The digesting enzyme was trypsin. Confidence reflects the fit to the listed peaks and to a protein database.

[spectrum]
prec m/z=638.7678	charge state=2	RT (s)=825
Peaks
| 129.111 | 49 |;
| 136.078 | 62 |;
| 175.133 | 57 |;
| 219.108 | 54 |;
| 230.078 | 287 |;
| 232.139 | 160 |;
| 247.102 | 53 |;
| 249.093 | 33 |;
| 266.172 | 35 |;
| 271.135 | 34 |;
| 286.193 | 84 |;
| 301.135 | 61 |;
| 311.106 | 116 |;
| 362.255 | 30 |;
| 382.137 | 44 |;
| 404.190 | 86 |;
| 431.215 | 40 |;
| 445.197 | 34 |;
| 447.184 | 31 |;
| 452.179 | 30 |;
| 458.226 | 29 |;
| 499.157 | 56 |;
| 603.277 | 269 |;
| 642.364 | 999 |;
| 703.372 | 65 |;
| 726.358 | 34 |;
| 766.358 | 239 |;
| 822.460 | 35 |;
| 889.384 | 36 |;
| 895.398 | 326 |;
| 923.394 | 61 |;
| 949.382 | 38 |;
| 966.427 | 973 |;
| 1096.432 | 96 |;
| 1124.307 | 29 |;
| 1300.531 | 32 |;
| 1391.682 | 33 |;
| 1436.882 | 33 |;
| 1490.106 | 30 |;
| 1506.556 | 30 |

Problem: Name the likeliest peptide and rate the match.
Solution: YM(ox)AEYAQGDGR
Assignment confidence: high
Also possible: none

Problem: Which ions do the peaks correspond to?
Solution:
232.139 → y2 +GR
404.190 → y4 +GD
603.277 → y6 +AQ
766.358 → y7 +Y
895.398 → y8 +E
966.427 → y9 +A
311.106 → b2 +YM(ox)
382.137 → b3 +A
1096.432 → y10-NH3
447.184 → b4-CH4SO
230.078 → internal GDG
136.078 → imm(Y)

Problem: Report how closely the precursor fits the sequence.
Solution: The theoretical m/z is 638.7668, which gives an error of +1.6 ppm.